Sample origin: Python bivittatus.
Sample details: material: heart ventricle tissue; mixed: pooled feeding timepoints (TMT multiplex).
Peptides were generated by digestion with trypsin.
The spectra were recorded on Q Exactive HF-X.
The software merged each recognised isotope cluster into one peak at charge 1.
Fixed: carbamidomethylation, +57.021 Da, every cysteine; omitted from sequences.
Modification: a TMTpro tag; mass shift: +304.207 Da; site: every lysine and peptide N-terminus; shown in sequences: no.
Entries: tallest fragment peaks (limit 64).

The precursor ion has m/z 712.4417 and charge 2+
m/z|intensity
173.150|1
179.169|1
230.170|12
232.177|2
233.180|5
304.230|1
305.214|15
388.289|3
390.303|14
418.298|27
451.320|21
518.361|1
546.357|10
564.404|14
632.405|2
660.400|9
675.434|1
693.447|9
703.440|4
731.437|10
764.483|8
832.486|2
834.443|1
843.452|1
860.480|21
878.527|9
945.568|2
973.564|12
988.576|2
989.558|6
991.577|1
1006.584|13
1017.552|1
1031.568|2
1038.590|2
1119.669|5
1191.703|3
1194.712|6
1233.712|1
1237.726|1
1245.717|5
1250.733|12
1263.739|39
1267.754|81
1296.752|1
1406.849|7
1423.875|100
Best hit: IQNAELK
ID confidence: confident
Mods: only the fixed ones
Chemical formula: C51[13C]14H112N12[15N]4O18
Calculated mass: 1422.8692 Da
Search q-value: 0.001
Precursor neutral mass: 1422.869 Da
Annotated peaks: y1 +K = 451.320 | y2 +L = 564.404 | y3 +E = 693.447 | y4 +A = 764.483 | y5 +N = 878.527 | y6 +Q = 1006.584 | b1 +I = 418.298 | b2 +Q = 546.357 | b3 +N = 660.400 | b4 +A = 731.437 | b5 +E = 860.480 | b6 +L = 973.564 | y3-H2O = 675.434 | y6-H2O = 988.576 | y6-NH3 = 989.558 | b5-NH3 = 843.452 | a1 = 390.303 | a2 = 518.361 | a3 = 632.405 | a5 = 832.486 | a6 = 945.568 | precursor-H2O^2 = 703.440 | precursor = 1423.875 | whole tag = 305.214